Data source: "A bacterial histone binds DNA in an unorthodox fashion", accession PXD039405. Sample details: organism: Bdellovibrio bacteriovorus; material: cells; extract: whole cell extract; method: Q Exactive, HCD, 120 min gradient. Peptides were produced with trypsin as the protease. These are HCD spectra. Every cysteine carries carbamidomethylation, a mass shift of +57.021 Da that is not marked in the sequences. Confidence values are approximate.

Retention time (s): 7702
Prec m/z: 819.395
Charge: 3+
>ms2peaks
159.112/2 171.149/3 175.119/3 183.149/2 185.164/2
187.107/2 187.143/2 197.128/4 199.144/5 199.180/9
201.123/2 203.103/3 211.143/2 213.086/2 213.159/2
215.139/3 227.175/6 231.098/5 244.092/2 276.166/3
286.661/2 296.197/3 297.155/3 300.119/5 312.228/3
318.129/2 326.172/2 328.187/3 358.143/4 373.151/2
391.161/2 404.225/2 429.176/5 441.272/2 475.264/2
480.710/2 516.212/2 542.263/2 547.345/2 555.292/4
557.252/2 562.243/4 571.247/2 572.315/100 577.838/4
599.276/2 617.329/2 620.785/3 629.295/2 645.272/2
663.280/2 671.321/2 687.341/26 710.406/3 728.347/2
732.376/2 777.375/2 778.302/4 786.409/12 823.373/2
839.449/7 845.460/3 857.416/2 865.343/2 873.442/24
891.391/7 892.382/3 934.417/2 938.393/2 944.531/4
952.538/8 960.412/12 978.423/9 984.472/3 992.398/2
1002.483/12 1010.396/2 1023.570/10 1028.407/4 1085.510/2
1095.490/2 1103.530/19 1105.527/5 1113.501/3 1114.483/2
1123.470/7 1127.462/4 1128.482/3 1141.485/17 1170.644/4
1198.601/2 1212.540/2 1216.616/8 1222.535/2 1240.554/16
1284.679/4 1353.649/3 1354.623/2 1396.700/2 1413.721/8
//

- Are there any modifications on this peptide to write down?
  No reportable modification.

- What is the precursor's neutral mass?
  2455.163 Da, calculated as (m/z − 1.00728) × 3.

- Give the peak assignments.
  - int(SV-CO), 159.11
- y(1), 175.12
- a(2), 183.15
- int(VI-CO), 185.16
- int(SV), 187.11
- int(IT-CO), 187.14
- int(IT-H2O), 197.13
- int(TE-CO), 203.10
- b(2), 211.14
- int(DP), 213.09
- int(VI), 213.16
- int(IT), 215.14
- int(TE), 231.10
- y(2), 276.17
- y(5)^2, 286.66
- int(PAQ), 297.16
- int(TES-H2O), 300.12
- int(TES), 318.13
- int(PME), 358.14
- y(3), 404.23
- int(PMEA), 429.18
- y(4), 475.26
- int(PMEAS), 516.21
- b(5), 542.26
- y(5)-NH3, 555.29
- y(5), 572.32
- b(6), 629.30
- int(PMEASF), 663.28
- y(6), 687.34
- y(7), 786.41
- y(8), 873.44
- b(8), 891.39
- b(9)-H2O, 960.41
- b(9), 978.42
- y(9)-H2O, 984.47
- y(9), 1002.48
- y(10), 1103.53
- b(10)-H2O, 1123.47
- b(10), 1141.49
- y(11)-H2O, 1198.60
- y(11), 1216.62
- b(11)-H2O, 1222.54
- b(11), 1240.55
- b(12), 1353.65

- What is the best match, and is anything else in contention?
  IPMEASFDSYVITESVDPAQTR
Confidence: 0.99